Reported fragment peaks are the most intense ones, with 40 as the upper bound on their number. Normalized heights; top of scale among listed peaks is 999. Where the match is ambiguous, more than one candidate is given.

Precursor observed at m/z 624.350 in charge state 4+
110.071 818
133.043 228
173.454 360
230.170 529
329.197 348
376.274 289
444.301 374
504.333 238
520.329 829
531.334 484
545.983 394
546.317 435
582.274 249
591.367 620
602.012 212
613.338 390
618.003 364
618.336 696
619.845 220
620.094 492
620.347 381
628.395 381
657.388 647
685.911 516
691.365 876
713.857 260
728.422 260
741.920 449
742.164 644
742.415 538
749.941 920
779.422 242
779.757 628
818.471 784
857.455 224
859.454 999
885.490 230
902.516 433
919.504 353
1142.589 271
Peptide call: [TMT6plex]-TSLC[Carbamidomethyl]PAHQDK[TMT6plex]LQHGSK[TMT6plex] 99%
PTMs: a TMT 6/10/11-plex tag on the N-terminus, carbamidomethylation on C4, a TMT 6/10/11-plex tag on K10 and a TMT 6/10/11-plex tag on K16 | Chemical formula: C99[13C]12H183N28[15N]3O31S | Source protein: Semenogelin-1 (SEMG1, P04279) | Taxon: Homo sapiens | Residues whose order the peaks leave open: T1-L3, P5-A6, K10-Q12, G14-S15
Fragment assignments:
b6	859.454
y9 2+	749.941
b4	691.365
y3	520.329
immonium H	110.071
y10 2+	818.471
y4	657.388
tag ion	230.170
y8 2+	685.911
precursor-NH3 4+	620.094
b3	531.334
y10 3+ 13C	546.317
y12 2+	902.516
y10 3+	545.983
b12 3+	613.338
y7 2+	628.395
precursor-NH3 4+ 13C	620.347
b12 2+	919.504
y4 2+	329.197
y1	376.274
immonium C(cam)	133.043
precursor-H2O 4+	619.845
y12 3+	602.012

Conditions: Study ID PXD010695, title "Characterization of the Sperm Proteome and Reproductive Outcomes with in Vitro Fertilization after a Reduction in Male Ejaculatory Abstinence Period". Biological source: Homo sapiens. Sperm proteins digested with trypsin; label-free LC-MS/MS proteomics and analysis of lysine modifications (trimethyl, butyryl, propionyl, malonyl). Proteolysis: trypsin. Mass spectrometer: Orbitrap Fusion. Fragmentation method: HCD.